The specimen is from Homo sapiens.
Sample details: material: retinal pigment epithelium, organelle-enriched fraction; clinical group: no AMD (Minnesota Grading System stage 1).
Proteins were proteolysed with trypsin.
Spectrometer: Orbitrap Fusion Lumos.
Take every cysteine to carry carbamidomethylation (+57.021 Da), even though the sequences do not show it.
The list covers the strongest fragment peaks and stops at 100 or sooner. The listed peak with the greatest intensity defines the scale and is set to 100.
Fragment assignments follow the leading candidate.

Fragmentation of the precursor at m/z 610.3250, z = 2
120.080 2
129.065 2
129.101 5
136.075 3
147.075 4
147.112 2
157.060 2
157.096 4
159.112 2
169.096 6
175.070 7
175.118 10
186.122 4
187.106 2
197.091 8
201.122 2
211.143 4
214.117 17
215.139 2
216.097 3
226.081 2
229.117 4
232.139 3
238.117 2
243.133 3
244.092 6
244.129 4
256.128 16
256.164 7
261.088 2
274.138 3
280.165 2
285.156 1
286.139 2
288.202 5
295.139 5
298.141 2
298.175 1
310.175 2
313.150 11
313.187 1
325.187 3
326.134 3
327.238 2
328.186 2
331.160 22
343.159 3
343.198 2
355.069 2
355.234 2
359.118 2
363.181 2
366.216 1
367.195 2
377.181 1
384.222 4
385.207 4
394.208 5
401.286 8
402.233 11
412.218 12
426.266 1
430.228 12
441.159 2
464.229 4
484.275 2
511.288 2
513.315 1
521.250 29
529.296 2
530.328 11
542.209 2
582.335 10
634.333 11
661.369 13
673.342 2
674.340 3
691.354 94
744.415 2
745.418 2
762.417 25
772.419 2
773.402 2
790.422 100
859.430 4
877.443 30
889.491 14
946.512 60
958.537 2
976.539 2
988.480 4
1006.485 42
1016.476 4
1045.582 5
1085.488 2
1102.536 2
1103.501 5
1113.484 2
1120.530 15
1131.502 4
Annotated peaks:
- 175.118: y1
- 232.139: y2
- 363.181: y3
- 464.229: y4
- 521.250: y5
- 634.333: y6
- 691.354: y7
- 790.422: y8
- 889.491: y9
- 946.512: y10
- 1045.582: y11
- 175.070: b2
- 274.138: b3
- 331.160: b4
- 430.228: b5
- 529.296: b6
- 673.342: y7-18
- 772.419: y8-18
- 773.402: y8-17
- 157.060: b2-18
- 256.128: b3-18
- 313.150: b4-18
- 412.218: b5-18
- 511.288: b6-18
- 147.075: a2
- 402.233: a5
- 129.101: internal-VG-28
- 157.096: internal-VG
- 159.112: internal-SV-28
- 169.096: internal-SV-18
- 187.106: internal-SV
- 244.129: internal-SVG
- 256.164: internal-VGV
- 313.187: internal-GVVG
- 343.198: internal-SVGV
- 355.234: internal-VGVV
Peptide call: SSVGVVGLGTMGR
Chance of being right: 99%
PTMs: none
Monoisotopic mass: 1218.6391 Da
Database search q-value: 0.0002
Taxon: Homo sapiens
Residues whose order the peaks leave open: none